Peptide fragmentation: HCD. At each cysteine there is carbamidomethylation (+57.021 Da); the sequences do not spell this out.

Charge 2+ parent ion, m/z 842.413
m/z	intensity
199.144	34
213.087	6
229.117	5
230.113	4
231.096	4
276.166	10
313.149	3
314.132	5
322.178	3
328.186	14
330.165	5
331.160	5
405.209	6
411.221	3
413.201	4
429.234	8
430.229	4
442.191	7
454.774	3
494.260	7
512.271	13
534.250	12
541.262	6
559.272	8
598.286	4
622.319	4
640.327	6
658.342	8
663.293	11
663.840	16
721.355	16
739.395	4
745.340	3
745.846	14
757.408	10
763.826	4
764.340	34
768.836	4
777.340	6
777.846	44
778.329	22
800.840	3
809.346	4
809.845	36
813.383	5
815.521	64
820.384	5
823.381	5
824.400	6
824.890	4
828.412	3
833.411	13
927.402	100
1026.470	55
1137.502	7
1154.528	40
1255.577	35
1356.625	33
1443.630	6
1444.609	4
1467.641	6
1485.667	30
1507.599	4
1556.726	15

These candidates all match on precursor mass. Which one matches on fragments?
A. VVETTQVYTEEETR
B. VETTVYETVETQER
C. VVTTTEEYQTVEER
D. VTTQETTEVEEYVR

Which one? A, VVETTQVYTEEETR. For the b and y ions, the match counts are 16 for A, 3 for B, 2 for C and 2 for D.

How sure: fairly confident, 90%
Fragment matches:
927.402  y(7)+
1026.470  y(8)+
1154.528  y(9)+
1255.577  y(10)+
199.144  b(2)+
764.340  y(6)+
1356.625  y(11)+
1485.667  y(12)+
328.186  b(3)+
512.271  b(5)-H2O+
534.250  y(4)+
663.293  y(5)+
276.166  y(2)+
757.408  b(7)+
429.234  b(4)+
658.342  b(6)+
1137.502  y(9)-NH3+
640.327  b(6)-H2O+
405.209  y(3)+
213.087  internal ET-H2O
330.165  internal VET
229.117  internal VE
331.160  internal TTQ
430.229  internal TTQV
231.096  internal ET
230.113  internal TQ
739.395  b(7)-H2O+
313.149  internal TTQ-H2O
411.221  b(4)-H2O+